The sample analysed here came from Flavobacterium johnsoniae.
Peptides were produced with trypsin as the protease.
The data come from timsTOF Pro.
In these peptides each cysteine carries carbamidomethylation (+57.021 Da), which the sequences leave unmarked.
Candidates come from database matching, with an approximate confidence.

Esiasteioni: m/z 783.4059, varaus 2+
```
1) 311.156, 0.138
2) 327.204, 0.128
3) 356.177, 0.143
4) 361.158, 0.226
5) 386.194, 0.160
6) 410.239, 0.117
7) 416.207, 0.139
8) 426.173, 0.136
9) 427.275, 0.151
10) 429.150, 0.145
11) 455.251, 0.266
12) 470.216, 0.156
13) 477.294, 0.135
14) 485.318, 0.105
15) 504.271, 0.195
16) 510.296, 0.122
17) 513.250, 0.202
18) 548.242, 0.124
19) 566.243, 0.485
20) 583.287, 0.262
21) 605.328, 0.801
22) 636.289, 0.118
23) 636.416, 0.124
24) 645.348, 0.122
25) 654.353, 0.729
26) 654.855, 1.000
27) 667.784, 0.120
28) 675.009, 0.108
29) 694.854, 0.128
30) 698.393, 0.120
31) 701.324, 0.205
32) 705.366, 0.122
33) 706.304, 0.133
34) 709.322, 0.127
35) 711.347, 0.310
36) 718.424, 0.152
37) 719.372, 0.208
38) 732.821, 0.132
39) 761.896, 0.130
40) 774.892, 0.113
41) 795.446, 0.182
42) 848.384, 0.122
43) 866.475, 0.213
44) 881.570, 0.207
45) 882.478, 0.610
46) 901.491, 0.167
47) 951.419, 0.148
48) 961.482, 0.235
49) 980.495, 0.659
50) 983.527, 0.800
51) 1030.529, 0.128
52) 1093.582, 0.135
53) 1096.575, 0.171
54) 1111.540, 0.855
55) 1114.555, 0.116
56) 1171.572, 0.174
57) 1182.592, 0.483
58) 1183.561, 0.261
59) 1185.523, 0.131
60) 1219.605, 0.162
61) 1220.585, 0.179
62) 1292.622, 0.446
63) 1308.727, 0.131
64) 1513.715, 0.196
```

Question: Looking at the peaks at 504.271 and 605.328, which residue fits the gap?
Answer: The peaks are 101.057 apart, matching threonine (T) with residue mass 101.048.

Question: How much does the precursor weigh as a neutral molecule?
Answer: 1564.797 Da. Working: subtract the proton mass 1.00728 from the m/z, then multiply by 2.

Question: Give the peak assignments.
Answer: 504.271 (y4); 605.328 (y5 +T); 980.495 (y8 +DFL); 1111.540 (y9 +M); 1182.592 (y10 +A); 705.366 (y12²⁺ +VQ); 701.324 (b7); 848.384 (b8 +F); 961.482 (b9 +L); 583.287 (y10-NH3²⁺); 1292.622 (y11-H2O); 774.892 (prec-NH3²⁺); 327.204 (internal-VVQ)

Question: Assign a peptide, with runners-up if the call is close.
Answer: GVVQAMDFLTQQTK (99%)

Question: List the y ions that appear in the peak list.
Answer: y4, y5, y8, y9, y10 and y12.

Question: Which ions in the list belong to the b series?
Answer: b7, b8 and b9.